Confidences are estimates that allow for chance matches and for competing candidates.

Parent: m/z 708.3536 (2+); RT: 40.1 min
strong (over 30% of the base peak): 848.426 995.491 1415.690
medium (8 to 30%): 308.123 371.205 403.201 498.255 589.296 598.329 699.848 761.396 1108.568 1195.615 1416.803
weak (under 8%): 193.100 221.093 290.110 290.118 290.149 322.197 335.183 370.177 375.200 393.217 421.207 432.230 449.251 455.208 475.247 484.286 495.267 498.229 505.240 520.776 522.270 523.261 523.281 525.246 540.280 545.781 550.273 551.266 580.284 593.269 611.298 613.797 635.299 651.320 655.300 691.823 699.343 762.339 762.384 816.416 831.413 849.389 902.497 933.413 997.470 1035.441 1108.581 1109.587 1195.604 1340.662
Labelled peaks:
y3 371.205
y4 484.286
y5 598.329
y6 761.396
y7 848.426
y8 995.491
y8(2+) 498.255
y9 1108.581
y10 1195.615
b2 221.093
b3 308.123
b4 421.207
b6 655.300
b11(2+) 635.299
y7-NH3 831.413
y9-H2O(2+) 545.781
y10-H2O(2+) 589.296
y11-H2O 1340.662
b3-H2O 290.110
b4-H2O 403.201
b5-H2O 550.273
a2 193.100
parent-H2O(2+) 699.343
parent-NH3(2+) 699.848
parent 1415.690
y9 13C 1109.587
Candidate: GYSLFSYNIHSK
ID confidence: high
Other possibilities: none found
Modifications: none
Residues whose order the peaks leave open: G1-Y2, H10-S11

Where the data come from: Species: Bos taurus. Sample conditions: material: feces; setting: rewilded free-ranging herd, forest and coastal foraging; extract: microbial cell protein, in-gel tryptic digest. The peptides result from digestion with trypsin. Measurements were performed with timsTOF Pro as the instrument.